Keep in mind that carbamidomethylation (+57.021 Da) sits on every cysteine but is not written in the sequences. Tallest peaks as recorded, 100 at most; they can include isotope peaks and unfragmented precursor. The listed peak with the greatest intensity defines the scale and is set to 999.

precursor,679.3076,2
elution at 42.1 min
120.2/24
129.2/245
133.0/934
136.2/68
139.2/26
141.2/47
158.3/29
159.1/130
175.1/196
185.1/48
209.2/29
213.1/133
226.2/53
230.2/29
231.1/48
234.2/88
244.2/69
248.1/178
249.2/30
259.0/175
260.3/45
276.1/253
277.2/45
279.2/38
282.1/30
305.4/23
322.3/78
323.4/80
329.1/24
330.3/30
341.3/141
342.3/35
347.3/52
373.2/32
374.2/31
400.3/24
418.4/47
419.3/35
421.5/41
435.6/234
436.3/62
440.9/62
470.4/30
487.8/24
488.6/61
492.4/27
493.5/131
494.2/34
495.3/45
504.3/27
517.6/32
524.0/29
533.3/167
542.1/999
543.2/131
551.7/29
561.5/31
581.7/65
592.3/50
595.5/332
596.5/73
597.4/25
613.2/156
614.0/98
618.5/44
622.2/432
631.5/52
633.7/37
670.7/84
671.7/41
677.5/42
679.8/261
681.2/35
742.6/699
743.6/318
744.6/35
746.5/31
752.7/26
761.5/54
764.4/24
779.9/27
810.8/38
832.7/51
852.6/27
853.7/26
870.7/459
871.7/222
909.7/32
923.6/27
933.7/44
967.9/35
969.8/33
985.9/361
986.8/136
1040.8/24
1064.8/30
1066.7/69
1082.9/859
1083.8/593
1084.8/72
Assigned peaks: 175.1 is y1, 322.3 is y2, 435.6 is y3, 595.5 is y4, 742.6 is y5, 870.7 is y6, 985.9 is y7, 493.5 is y7²⁺, 1082.9 is y8, 542.1 is y8²⁺, 622.2 is y9²⁺, 276.1 is b2, 923.6 is b7, 158.3 is y1-NH3, 305.4 is y2-NH3, 1064.8 is y8-H2O, 613.2 is y9-H2O²⁺, 470.4 is b4-H2O, 746.5 is b6-NH3, 248.1 is a2, 670.7 is precursor-H2O²⁺, 120.2 is imm(F), 596.5 is y4+i, 743.6 is y5+i, 871.7 is y6+i, 986.8 is y7+i, 1083.8 is y8+i
Rank 1: DCPDKFCLFR
Estimated confidence: near certain
Close rivals: n/a
PTMs: only the fixed ones
Formula: C59H88N16O17S2
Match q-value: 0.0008
Residues the ladder does not order: none

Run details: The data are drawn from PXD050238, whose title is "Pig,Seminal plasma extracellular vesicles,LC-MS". This one is from Sus scrofa domesticus. Recorded for this sample: strain: Yorkshire; material: seminal plasma extracellular vesicles; extract: ultracentrifugation-isolated vesicles, urea lysis, FASP trypsin digest. Enzyme used for proteolysis: trypsin. MS instrument: Orbitrap Fusion | fragmentation: HCD. Low-resolution MS/MS; allow 0.5 m/z on fragment masses.